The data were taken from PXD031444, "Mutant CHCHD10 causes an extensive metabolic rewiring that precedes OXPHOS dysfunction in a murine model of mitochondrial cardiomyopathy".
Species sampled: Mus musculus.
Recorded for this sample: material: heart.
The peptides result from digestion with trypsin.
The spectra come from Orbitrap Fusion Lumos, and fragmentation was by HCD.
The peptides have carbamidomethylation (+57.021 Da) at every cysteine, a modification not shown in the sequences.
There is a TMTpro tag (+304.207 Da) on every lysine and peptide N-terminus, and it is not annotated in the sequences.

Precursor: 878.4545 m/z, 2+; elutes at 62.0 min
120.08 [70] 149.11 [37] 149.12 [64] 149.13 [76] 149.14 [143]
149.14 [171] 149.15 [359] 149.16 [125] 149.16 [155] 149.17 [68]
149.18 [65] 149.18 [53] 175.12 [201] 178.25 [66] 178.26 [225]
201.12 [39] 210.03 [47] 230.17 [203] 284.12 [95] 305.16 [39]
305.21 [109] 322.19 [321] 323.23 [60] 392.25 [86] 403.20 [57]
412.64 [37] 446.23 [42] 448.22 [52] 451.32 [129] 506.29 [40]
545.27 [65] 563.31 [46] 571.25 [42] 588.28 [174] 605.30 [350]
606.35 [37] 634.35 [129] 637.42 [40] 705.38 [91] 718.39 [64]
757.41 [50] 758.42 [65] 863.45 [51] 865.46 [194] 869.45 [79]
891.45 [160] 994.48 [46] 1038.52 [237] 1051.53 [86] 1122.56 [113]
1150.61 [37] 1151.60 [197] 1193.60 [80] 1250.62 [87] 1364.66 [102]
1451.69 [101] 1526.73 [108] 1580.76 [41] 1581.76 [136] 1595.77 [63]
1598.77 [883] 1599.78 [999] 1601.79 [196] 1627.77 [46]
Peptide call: SNGAAGEFLPGEFR
Confidence in the match: very strong
Lower-ranked matches: -
PTMs: only the fixed ones
Chemical formula: C72[13C]7H119N19[15N]2O24
Calculated monoisotopic mass: 1754.8912 Da
Precursor mass error: +1.8 ppm
Matched intensity: 38%
Bonds covered: 10 of 13
Neutral mass: 1754.894 Da
Cleavage: one end was not made by the enzyme
Residues the ladder does not order: G6-E7, P10-E12
Peaks accounted for: y1 +R (175.12), y2 +F (322.19), y5 +PGE (605.30), y6 +L (718.39), y7 +F (865.46), y9 +GE (1051.53), y10 +A (1122.56), y11 +A (1193.60), y12 +G (1250.62), y13 +N (1364.66), b1 +S (392.25), b2 +N (506.29), b3 +G (563.31), b4 +A (634.35), b5 +A (705.38), b7 +GE (891.45), b8 +F (1038.52), b9 +L (1151.60), y2-NH3 (305.16), y5-NH3 (588.28), a4 (606.35), a7 (863.45), precursor-H2O++ (869.45), int(PGE) (284.12), imm(F) (120.08), intact tag (305.21)